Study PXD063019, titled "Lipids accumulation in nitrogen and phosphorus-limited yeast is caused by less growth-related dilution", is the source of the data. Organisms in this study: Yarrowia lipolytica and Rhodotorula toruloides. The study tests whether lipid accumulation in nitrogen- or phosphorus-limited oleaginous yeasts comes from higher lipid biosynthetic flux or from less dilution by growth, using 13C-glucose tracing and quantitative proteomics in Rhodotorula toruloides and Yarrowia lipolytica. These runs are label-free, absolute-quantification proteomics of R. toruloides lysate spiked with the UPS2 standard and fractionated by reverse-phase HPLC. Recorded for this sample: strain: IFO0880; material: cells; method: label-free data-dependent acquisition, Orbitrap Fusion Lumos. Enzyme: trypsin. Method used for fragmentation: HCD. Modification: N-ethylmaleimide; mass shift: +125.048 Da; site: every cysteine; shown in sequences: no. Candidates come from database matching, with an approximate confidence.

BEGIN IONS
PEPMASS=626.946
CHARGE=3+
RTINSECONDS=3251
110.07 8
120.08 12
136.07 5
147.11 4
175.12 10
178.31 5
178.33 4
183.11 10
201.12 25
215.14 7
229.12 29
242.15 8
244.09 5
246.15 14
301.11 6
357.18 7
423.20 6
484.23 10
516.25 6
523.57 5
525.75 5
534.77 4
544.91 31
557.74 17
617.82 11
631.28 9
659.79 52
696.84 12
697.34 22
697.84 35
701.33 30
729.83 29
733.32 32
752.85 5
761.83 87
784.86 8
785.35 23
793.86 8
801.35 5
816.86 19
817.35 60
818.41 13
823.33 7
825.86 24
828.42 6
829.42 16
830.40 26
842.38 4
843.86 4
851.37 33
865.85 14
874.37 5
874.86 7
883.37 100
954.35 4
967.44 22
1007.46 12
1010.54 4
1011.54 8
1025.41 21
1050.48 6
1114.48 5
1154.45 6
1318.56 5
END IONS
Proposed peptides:
1. IDQGFGFM[+15.9949]HEGQCIR: 99%
Molecular formula: C81H119N23O25S2; Theoretical neutral mass: 1877.8189 Da; Matched intensity: 65%; Bonds covered: 11 of 14; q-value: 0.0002
Matched peaks: [(110.07, "imm. H"), (120.08, "imm. F"), (175.12, "y1"), (201.12, "a2"), (229.12, "b2"), (244.09, "internal DQ"), (301.11, "internal DQG"), (357.18, "b3"), (484.23, "y7(2+)"), (516.25, "y3"), (557.74, "y8(2+)"), (631.28, "y9(2+)"), (659.79, "y10(2+)"), (701.33, "y5"), (729.83, "y12-CH4SO(2+)"), (733.32, "y11(2+)"), (761.83, "y12(2+)"), (793.86, "y13-CH4SO(2+)"), (816.86, "y13-H2O(2+)"), (817.35, "y13-NH3(2+)"), (825.86, "y13(2+)"), (843.86, "b14-H2O(2+)"), (851.37, "y14-CH4SO(2+)"), (874.37, "y14-H2O(2+)"), (874.86, "y14-NH3(2+)"), (883.37, "y14(2+)"), (967.44, "y7"), (1050.48, "y8-CH4SO"), (1114.48, "y8"), (1318.56, "y10")]